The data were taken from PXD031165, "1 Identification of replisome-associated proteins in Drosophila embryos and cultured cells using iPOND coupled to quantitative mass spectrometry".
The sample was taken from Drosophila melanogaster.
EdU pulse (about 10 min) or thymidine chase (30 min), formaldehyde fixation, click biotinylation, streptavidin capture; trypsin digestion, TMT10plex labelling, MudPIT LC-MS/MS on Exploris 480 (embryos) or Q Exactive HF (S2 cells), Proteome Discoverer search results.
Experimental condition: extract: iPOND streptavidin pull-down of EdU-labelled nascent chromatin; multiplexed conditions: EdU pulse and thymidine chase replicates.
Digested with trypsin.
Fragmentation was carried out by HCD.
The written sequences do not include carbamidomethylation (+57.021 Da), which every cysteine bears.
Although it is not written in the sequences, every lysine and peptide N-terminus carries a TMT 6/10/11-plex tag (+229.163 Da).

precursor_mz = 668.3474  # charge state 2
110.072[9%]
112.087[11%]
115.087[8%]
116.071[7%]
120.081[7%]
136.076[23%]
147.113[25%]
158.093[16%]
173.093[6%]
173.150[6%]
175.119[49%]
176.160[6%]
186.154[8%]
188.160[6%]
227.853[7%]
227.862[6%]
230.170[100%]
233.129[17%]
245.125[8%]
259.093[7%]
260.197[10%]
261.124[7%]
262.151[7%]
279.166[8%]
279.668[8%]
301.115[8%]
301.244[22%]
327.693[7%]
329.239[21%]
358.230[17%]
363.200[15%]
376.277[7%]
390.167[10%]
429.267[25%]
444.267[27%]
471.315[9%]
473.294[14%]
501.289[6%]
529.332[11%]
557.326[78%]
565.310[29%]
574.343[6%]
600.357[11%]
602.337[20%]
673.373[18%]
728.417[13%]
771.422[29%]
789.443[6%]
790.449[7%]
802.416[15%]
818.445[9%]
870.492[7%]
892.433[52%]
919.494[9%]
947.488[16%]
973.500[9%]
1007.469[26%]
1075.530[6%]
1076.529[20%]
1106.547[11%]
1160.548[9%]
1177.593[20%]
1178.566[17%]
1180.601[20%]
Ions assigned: 175.119 -> y(1) +R | 262.151 -> y(2) +S | 363.200 -> y(3) +T | 892.433 -> y(8) | 329.239 -> b(1) +V | 444.267 -> b(2) +N(deam) | 501.289 -> b(3) +G | 600.357 -> b(4) +V | 728.417 -> b(5) +Q | 973.500 -> b(7) +MN | 158.093 -> y(1)-NH3 | 245.125 -> y(2)-NH3 | 301.244 -> a(1) | 473.294 -> a(3) | 112.087 -> immonium R-NH3 | 230.170 -> cleaved tag
Rank 1: VN(deam)GVQMNTSR
Estimated confidence: 0.99
PTMs: deamidation on N2
Calculated monoisotopic mass: 1334.6815 Da
Precursor mass error: -1.0 ppm
Intensity explained: 37%
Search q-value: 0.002
Protein match: Oxygen-dependent coproporphyrinogen-III oxidase (Coprox, Q9V3D2)
Residues the ladder does not order: M6-N7